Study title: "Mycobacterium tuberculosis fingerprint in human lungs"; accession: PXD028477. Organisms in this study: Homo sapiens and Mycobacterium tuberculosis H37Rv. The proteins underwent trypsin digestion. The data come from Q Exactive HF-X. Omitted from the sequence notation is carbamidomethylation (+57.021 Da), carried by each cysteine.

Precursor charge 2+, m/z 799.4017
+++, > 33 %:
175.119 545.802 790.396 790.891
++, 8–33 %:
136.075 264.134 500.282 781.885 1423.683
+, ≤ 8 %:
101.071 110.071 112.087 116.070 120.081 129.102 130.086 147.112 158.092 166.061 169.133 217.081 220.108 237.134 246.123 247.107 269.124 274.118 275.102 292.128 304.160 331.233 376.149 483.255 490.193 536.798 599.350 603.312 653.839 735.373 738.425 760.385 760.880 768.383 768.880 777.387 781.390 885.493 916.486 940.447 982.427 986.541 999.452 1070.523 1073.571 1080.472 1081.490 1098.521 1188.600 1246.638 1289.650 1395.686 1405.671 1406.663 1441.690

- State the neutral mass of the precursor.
  1596.789 Da = 2 × (m/z − 1.00728).

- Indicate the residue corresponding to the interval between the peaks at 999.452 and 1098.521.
  The gap comes to 99.069. The residue that fits is valine (V), residue mass 99.068.

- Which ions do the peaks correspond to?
  175.119 y1 +R | 304.160 y2 +E | 500.282 y4 +PV | 599.350 y5 +V | 545.802 y9++ | 603.312 y10++ +D | 653.839 y11++ +T | 735.373 y12++ +Y | 292.128 b2 +QY | 999.452 b8 | 1098.521 b9 +V | 1423.683 b12 +PVE | 158.092 y1-NH3 | 483.255 y4-NH3 | 738.425 y6-NH3 | 885.493 y7-NH3 | 986.541 y8-NH3 | 1073.571 y9-NH3 | 536.798 y9-H2O++ | 1188.600 y10-NH3 | 1289.650 y11-NH3 | 274.118 b2-H2O | 275.102 b2-NH3 | 376.149 b3-NH3 | 490.193 b4-H2O | 982.427 b8-NH3 | 1081.490 b9-NH3 | 1405.671 b12-H2O | 1406.663 b12-NH3 | 101.071 a1 | 264.134 a2 | 1070.523 a9 | 1395.686 a12 | 790.396 p-H2O++ | 790.891 p-NH3++ | 217.081 int(TD) | 112.087 imm(R-NH3) | 120.081 imm(F) | 136.075 imm(Y)

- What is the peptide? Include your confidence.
    QYTDSTFRVPVER, 0.99

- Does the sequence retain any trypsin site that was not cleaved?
  Cleavage did not occur after R8; the total is 1.

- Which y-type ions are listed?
  y1, y2, y4, y5, y9, y10, y11 and y12.

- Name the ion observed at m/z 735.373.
  That's y12++ at m/z 735.373, in other words the last 12 residues (YTDSTFRVPVER), charge 2+.

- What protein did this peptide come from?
  Ceruloplasmin (CP, P00450, Homo sapiens), residues 786 to 798.